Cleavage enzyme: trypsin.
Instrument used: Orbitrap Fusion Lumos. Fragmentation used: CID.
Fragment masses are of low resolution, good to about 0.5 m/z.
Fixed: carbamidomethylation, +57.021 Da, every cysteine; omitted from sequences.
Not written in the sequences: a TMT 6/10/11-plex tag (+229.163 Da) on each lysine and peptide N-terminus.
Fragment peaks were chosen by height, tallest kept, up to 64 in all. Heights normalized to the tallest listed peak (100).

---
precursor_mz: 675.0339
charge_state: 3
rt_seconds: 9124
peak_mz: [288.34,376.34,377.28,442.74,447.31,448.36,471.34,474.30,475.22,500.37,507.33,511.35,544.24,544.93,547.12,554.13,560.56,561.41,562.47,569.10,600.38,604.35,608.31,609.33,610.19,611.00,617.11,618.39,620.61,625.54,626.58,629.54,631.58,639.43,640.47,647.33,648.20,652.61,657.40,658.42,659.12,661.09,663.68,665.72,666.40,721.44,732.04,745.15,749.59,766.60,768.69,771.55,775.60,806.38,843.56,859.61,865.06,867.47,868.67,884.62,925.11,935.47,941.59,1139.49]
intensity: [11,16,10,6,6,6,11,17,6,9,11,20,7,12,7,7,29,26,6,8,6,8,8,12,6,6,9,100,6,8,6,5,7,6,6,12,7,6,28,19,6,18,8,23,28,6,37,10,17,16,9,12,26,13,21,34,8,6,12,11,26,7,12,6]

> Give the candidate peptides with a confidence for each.
  VDITLLGFENMSWIR 0.99

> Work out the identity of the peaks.
  288.34 y(2)
  471.34 b(7)^2+
  474.30 y(3)
  475.22 y(3) 13C
  544.93 b(8)^2+
  600.38 b(9)-18^2+
  609.33 b(9)^2+
  640.47 b(4)-18
  657.40 b(10)-18^2+
  666.40 b(10)^2+
  732.04 b(11)^2+
  766.60 b(12)-18^2+
  771.55 b(5)
  775.60 b(12)^2+
  806.38 y(6)
  859.61 b(13)-18^2+
  868.67 b(13)^2+
  884.62 b(6)
  925.11 b(14)^2+
  935.47 y(7)
  941.59 b(7)
  1139.49 y(9)

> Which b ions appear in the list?
b5, b6, b7, b8, b9, b10, b11, b12, b13 and b14.

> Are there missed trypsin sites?
No, none.

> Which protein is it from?
Ankyrin repeat domain-containing protein 13A (ANKRD13A, Q8IZ07), residues 157 to 171.